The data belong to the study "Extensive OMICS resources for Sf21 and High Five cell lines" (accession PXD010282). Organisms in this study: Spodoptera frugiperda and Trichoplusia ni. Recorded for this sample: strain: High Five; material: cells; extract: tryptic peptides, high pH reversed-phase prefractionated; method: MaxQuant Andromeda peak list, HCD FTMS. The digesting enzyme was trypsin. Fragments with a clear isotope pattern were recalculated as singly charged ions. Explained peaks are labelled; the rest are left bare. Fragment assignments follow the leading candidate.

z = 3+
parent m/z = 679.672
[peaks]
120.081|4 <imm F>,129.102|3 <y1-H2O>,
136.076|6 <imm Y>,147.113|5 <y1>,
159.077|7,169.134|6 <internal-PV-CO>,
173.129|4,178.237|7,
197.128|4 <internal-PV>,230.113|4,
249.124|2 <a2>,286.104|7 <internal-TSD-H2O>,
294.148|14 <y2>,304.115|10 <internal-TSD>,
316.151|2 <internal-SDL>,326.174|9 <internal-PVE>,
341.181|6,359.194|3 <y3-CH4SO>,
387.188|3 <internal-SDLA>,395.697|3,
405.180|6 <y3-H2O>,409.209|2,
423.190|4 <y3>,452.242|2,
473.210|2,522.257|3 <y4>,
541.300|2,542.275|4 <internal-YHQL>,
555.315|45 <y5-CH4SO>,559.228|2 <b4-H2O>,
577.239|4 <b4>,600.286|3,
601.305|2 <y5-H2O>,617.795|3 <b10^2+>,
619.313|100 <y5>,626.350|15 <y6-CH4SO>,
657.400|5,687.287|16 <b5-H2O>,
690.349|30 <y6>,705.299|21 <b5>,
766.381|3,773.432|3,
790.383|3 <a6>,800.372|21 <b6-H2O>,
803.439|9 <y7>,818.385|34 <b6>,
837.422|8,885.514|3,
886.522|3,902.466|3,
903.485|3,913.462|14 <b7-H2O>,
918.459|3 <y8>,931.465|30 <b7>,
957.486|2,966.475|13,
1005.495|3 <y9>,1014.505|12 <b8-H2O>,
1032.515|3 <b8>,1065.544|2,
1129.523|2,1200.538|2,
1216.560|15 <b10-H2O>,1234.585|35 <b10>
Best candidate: EFYHQLLTSDLAPVEM[+15.9949]K
Estimated confidence: near certain
Modified residues: oxidation on M16; Molecular formula: C92H141N21O29S; Calculated mass: 2035.9925 Da; Matched intensity: 85%; Bond coverage: 13 of 16; Source protein: Nipped-B protein (LOC113506996, A0A7E5WYT9); Species: Trichoplusia ni